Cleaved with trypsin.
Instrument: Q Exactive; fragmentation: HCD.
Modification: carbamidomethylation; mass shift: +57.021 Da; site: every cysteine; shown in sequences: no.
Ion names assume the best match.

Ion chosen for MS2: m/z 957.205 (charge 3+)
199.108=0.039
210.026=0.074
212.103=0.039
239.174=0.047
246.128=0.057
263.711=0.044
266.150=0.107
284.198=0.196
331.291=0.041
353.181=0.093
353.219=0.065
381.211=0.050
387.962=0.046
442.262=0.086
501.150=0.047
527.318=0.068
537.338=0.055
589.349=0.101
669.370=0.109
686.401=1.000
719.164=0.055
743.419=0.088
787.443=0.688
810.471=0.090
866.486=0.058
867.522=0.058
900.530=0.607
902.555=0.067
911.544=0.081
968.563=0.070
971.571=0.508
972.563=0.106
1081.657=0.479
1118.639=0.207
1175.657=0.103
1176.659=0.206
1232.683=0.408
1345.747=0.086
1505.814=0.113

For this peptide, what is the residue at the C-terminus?
Arginine, written R.

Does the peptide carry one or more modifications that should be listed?
No, there is none to report.

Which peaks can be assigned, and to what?
589.349 is y5, 686.401 is y6, 787.443 is y7, 900.530 is y8, 971.571 is y9, 1118.639 is y10, 1175.657 is y11, 1232.683 is y12, 1345.747 is y13, 1505.814 is y14, 284.198 is b3, 442.262 is b5, 867.522 is b9, 968.563 is b10, 1081.657 is b11, 669.370 is y6-NH3, 537.338 is b6-H2O, 810.471 is b16-H2O^2, 199.108 is internal TP, 266.150 is internal PPA

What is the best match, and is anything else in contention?
AVLASLKPSTLPSVCLGGFAITPPAVFR
Posterior probability: 0.99

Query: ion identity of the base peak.
It is y6 at m/z 686.401: the last 6 residues (PPAVFR), charge 1+.

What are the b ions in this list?
b3, b5, b9, b10 and b11.

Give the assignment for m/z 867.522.
mz=867.522; ion=b9; description=the first 9 residues (AVLASLKPS), charge 1+